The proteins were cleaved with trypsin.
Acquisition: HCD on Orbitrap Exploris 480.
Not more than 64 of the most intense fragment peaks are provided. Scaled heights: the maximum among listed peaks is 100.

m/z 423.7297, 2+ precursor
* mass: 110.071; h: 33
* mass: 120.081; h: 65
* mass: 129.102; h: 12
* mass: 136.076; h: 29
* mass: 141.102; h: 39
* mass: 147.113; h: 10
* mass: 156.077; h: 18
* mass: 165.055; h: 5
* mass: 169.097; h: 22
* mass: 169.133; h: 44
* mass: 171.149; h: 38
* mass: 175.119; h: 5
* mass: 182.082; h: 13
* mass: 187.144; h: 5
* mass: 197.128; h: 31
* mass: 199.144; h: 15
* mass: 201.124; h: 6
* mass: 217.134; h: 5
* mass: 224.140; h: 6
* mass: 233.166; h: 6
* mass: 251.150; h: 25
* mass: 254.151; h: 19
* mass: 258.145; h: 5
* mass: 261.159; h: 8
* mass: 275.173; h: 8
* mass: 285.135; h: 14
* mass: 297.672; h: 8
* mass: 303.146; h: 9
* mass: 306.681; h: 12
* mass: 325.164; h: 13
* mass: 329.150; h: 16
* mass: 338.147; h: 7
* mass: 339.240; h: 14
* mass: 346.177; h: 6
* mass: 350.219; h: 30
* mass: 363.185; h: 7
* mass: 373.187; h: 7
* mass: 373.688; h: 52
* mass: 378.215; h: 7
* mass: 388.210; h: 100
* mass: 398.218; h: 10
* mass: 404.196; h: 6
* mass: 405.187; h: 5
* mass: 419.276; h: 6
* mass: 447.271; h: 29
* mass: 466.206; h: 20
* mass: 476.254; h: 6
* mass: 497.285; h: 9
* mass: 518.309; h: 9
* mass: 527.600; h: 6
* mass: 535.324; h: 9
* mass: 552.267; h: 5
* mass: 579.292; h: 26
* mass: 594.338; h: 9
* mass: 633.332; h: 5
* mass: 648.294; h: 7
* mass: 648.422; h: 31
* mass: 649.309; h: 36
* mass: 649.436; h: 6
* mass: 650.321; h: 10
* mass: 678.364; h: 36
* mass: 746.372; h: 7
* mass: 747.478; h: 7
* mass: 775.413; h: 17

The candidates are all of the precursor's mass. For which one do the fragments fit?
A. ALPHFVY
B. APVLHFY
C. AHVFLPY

B, that is, APVLHFY.

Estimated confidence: high, 99%
Annotation:
- imm H, 110.071
- imm F, 120.081
- imm Y, 136.076
- a2, 141.102
- b2, 169.097
- y1, 182.082
- y2, 329.150
- internal-VLH, 350.219
- y6 2+, 388.210
- internal-LHF, 398.218
- internal-PVLH, 447.271
- y3, 466.206
- internal-VLHF, 497.285
- b5, 518.309
- y4, 579.292
- internal-PVLHF, 594.338
- y5, 678.364
- y6, 775.413